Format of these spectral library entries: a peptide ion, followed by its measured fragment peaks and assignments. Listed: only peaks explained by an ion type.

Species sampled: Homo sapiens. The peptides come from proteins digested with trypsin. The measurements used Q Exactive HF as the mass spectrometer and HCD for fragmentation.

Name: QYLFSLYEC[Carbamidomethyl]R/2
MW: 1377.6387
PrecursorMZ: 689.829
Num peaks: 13
101.071 30 a1
102.055 23 imm(E)
120.081 100 imm(F)
136.076 64 imm(Y)
175.119 28 y1
264.134 33 a2
274.118 26 b2-H2O
292.129 25 b2
348.193 26 int. LFS
627.255 27 y4
827.369 63 y6
974.438 60 y7
1087.524 58 y8
Reliability: confident, 99%

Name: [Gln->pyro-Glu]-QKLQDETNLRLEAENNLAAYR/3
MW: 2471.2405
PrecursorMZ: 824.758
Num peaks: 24
175.119 18 y1
188.102 14 int. TN-CO
216.098 44 int. TN
222.123 13 b2-H2O
240.134 50 b2
329.181 29 int. TNL
335.207 29 b3-H2O
353.218 42 b3
480.256 16 y4
481.275 15 b4
596.303 23 b5
710.369 15 y12(2+)
726.372 11 b12(2+)
818.741 13 precursor-H2O(3+)
819.082 32 precursor-NH3(3+)
821.424 14 y7
874.454 39 y15(2+)
938.981 53 y16(2+)
940.458 11 b16(2+)
996.494 100 y17(2+)
1021.495 20 y9
1052.010 32 y18-NH3(2+)
1060.521 71 y18(2+)
1117.067 46 y19(2+)
Reliability: confident, 99%